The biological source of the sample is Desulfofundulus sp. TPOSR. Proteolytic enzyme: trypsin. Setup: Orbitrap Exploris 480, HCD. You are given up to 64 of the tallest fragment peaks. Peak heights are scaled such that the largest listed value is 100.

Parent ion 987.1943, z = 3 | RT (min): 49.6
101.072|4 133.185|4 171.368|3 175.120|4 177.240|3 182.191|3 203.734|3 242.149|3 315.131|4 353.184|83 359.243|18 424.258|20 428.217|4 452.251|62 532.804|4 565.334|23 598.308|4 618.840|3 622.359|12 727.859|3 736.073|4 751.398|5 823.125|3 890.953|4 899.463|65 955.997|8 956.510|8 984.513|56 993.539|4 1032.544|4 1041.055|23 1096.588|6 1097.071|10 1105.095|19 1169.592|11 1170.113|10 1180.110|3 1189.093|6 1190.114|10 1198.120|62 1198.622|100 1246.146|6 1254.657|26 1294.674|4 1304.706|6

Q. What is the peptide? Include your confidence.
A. {"[Gln->pyro-Glu]-QLQVLGEQLGIPVFSMGDRHTPVDIAR": "very high, 99%"}

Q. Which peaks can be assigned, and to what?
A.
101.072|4[Imm-Q] 133.185|4[?] 171.368|3[?] 175.120|4[y(1)] 177.240|3[?] 182.191|3[?] 203.734|3[?] 242.149|3[LQ internal] 315.131|4[GEQ internal] 353.184|83[b(3)] 359.243|18[y(3)] 424.258|20[a(4)] 428.217|4[LGEQ internal] 452.251|62[b(4)] 532.804|4[y(9)++] 565.334|23[b(5)] 598.308|4[?] 618.840|3[?] 622.359|12[b(6)] 727.859|3[y(13)++] 736.073|4[?] 751.398|5[b(7)] 823.125|3[?] 890.953|4[y(16)-NH3++] 899.463|65[y(16)++] 955.997|8[y(17)++] 956.510|8[?] 984.513|56[y(18)++] 993.539|4[?] 1032.544|4[b(10)-NH3] 1041.055|23[y(19)++] 1096.588|6[y(20)-NH3++] 1097.071|10[?] 1105.095|19[y(20)++] 1169.592|11[y(21)++] 1170.113|10[?] 1180.110|3[?] 1189.093|6[y(22)-H2O++] 1190.114|10[?] 1198.120|62[y(22)++] 1198.622|100[y(22)++ isotope] 1246.146|6[y(23)-NH3++] 1254.657|26[y(23)++] 1294.674|4[?] 1304.706|6[?]

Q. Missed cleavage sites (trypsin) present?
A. The count is 1, after R19.